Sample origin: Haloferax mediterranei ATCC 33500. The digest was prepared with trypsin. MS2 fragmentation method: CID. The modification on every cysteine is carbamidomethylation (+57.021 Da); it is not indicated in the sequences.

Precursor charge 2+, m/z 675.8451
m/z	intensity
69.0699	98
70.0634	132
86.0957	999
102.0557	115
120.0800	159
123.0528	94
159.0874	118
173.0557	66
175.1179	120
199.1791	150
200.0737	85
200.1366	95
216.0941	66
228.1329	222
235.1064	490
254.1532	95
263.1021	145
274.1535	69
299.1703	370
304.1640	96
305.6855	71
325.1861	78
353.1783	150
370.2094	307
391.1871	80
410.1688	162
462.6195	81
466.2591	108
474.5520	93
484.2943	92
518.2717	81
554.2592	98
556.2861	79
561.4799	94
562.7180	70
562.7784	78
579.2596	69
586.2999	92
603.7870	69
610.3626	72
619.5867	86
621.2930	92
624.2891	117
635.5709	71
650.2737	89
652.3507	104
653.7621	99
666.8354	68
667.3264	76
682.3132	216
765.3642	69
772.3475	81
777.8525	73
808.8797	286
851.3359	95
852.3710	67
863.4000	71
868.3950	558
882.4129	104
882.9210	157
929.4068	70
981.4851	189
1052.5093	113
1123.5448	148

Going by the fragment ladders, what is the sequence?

A neutral mass of 1349.676 Da follows from the precursor at m/z 675.8451 with charge 2+.

From a start of water plus a proton (19.018), the y ions read from the C-terminal end:
y1 175.1179: +156.1001 = R
y2 304.1640: +129.0461 = E
y3 391.1871: +87.0231 = S
y4 554.2592: +163.0721 = Y
y5 682.3132: +128.0540 = Q
y6 868.3950: +186.0818 = W
y7 981.4851: +113.0901 = L/I
y8 1052.5093: +71.0242 = A
y9 1123.5448: +71.0355 = A
Remaining mass between the last y ion and MH+: 227.14 = a mass that would fit A + R, or L/I + N, or Q + V

Series: b; read from: N-terminus; start: a proton (1.007):
b2 228.1329: +227.1256 = a mass that would fit A + R, or L/I + N, or Q + V
b3 299.1703: +71.0374 = A
b4 370.2094: +71.0391 = A

Result: [227.1256 Da]AALWQYSER, incomplete where a mass is shown. Leu and Ile weigh the same, so both are written L.

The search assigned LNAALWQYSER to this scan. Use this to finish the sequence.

- LN: calculated 227.127, observed 227.1256
Peptide mass: 1349.673 Da (calculated).

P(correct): 99%
Assignments:
imm. L/I 86.0957
imm. E 102.0557
y1 175.1179
a2 200.1366
b2 228.1329
b3 299.1703
y2 304.1640
b4-NH3 353.1783
b4 370.2094
y3 391.1871
b5-NH3 466.2591
y4 554.2592
b6-NH3 652.3507
precursor-H2O++ 666.8354
precursor-NH3++ 667.3264
y5 682.3132
y6 868.3950
y7 981.4851
y8 1052.5093
y9 1123.5448